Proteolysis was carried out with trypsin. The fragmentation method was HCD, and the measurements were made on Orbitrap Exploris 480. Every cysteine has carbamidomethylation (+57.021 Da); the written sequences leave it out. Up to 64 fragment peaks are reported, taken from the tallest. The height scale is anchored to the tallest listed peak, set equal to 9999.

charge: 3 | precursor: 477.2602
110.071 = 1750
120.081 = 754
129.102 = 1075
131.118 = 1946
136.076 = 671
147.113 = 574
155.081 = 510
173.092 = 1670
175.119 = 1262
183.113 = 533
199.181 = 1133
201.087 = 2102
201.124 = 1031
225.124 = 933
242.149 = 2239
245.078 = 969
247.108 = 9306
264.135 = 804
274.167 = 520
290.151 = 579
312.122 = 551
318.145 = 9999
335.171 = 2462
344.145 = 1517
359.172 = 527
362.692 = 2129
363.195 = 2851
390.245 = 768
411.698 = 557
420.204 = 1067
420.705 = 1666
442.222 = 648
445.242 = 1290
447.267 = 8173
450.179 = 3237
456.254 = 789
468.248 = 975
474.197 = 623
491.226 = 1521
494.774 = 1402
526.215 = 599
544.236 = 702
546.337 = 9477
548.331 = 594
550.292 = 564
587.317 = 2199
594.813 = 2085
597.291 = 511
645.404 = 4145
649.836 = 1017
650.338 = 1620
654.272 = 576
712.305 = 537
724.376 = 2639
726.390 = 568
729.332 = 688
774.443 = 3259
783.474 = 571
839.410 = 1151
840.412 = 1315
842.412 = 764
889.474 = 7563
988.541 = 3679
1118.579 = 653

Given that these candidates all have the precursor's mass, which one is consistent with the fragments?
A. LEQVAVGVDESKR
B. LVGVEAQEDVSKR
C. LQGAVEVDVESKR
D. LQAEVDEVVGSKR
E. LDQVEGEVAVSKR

Candidate D, LQAEVDEVVGSKR. A count of matched b and y ions gives 4 for A, 2 for B, 4 for C, 12 for D and 3 for E.

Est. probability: 99%
Identified fragments: 173.092 (internal-AE-CO) | 175.119 (y1) | 201.087 (internal-AE) | 225.124 (b2-NH3) | 242.149 (b2) | 245.078 (internal-DE) | 344.145 (internal-EVD) | 390.245 (y3) | 445.242 (y8^2) | 447.267 (y4) | 494.774 (y9^2) | 546.337 (y5) | 550.292 (y10-H2O^2) | 594.813 (y11^2) | 645.404 (y6) | 649.836 (y12-H2O^2) | 650.338 (y12-NH3^2) | 774.443 (y7) | 889.474 (y8) | 988.541 (y9)